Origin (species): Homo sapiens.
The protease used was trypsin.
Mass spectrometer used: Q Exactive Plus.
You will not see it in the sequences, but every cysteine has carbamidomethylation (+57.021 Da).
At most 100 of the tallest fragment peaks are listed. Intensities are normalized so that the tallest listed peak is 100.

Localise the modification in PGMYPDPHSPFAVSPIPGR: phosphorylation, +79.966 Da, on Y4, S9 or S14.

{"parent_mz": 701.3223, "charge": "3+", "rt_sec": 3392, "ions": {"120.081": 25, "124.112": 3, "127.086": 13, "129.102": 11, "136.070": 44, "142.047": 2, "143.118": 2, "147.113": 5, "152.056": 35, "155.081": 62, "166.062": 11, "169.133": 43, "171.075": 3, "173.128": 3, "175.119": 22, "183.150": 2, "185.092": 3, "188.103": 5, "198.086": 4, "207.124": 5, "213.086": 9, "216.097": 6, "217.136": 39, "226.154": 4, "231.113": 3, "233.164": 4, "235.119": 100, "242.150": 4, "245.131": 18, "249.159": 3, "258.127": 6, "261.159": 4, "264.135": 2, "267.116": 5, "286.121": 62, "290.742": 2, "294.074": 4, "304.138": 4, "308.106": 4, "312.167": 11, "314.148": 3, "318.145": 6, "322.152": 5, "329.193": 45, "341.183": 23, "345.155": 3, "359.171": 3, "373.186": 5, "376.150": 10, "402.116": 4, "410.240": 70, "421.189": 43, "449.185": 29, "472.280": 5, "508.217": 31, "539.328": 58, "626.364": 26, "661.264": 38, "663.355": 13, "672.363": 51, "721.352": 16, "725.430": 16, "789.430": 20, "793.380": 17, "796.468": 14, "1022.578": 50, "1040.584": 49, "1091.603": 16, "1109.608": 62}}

A modification at S9 accounts for b4 at 449.185, b6 at 661.264 and y13^2+ at 721.352, whereas one at Y4 does not. y6 at 626.364, y7 at 725.430 and y10 at 1040.584 can be explained by S9 but not by S14. The modification is located at S9, i.e. PGMYPDPHS(ph)PFAVSPIPGR.

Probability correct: 0.99
Labelled peaks:
- Imm-F, 120.081
- a2, 127.086
- b2, 155.081
- y1, 175.119
- internal SP, 185.092
- internal PH-28, 207.124
- internal PD, 213.086
- internal PH, 235.119
- a3, 258.127
- b3, 286.121
- y3-17, 312.167
- y3, 329.193
- internal YPD, 376.150
- internal PHS(ph), 402.116
- a4, 421.189
- b4, 449.185
- y5, 539.328
- y6, 626.364
- b6, 661.264
- y13-98^2+, 672.363
- y13^2+, 721.352
- y7, 725.430
- y8, 796.468
- y10-18, 1022.578
- y10, 1040.584
- y11-98, 1109.608